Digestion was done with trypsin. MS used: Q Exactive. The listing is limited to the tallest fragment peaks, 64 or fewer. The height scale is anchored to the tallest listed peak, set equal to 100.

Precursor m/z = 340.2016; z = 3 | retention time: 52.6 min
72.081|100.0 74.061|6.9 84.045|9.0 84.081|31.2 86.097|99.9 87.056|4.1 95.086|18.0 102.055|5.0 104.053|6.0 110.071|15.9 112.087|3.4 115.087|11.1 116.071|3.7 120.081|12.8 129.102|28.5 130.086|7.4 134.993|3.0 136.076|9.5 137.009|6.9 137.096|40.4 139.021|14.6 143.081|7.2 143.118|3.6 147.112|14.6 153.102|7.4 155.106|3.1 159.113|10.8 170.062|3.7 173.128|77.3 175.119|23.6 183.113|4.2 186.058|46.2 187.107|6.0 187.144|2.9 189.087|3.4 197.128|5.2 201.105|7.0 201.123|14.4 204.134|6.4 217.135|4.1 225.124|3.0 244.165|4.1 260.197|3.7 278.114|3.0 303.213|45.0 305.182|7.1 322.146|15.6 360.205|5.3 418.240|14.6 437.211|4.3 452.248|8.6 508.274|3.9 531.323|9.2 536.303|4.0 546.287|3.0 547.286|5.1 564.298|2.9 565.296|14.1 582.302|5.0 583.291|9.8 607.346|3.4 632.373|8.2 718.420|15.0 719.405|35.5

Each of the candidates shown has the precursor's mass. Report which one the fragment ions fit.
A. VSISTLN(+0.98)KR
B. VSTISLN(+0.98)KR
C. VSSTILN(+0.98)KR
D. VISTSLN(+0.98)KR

Option A. How many b and y ions does each candidate match? 8 for A, 5 for B, 5 for C and 6 for D.

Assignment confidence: firm
Annotation: y1 +R 175.119, y2 +K 303.213, y3 +N(+0.98) 418.240, y4 +L 531.323, y5 +T 632.373, y6 +S 719.405, y6^2 360.205, b2 +VS 187.107, a2 159.113, imm V 72.081, imm T 74.061, imm K-17 84.081, imm L/I 86.097, imm R-17 112.087